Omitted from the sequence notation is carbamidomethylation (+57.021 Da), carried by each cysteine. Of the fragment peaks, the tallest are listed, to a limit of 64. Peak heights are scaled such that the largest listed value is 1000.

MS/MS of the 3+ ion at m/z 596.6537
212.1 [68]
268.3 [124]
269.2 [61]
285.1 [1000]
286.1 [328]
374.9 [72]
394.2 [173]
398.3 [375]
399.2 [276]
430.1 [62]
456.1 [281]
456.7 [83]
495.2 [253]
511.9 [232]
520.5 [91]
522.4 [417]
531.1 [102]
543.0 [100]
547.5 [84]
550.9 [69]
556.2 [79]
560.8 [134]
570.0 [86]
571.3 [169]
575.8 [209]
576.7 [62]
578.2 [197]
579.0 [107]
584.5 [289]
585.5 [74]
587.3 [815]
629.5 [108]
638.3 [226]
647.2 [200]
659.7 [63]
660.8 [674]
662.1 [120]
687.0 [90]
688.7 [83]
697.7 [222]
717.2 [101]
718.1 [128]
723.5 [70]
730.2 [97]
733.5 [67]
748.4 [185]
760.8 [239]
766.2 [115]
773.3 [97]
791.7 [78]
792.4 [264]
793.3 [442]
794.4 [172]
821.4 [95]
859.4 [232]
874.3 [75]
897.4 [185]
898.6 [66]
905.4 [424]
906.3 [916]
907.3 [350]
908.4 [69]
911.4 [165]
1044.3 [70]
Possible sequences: {"LRELFAEYGTITSCK": "99%"}
Mods: only the fixed ones
Bonds covered: 6 of 14
From protein: Polyadenylate-binding protein (Os09g0115400, Q6YYV1)
Protein positions: 338-352
Neutral mass: 1786.939 Da
Order taken from the database: L1-A6, G9-I11, S13-C14
Marked peaks: y3 at 394.2 | y4 at 495.2 | y7 at 766.2 | b6 at 730.2 | b7 at 859.4 | b7^2 at 430.1 | b8^2 at 511.9 | b11^2 at 647.2 | b14^2 at 821.4 | y7-H2O^2 at 374.9 | y10-H2O^2 at 556.2

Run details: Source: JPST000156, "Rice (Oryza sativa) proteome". The origin of the sample is Oryza sativa. Sample details: material: undifferentiated cultured cells; extract: tryptic digest; fraction: SCX fraction 5. The protease used was trypsin. The mass spectrometer was LTQ Orbitrap. MS2 resolution: low (0.5 m/z tolerance).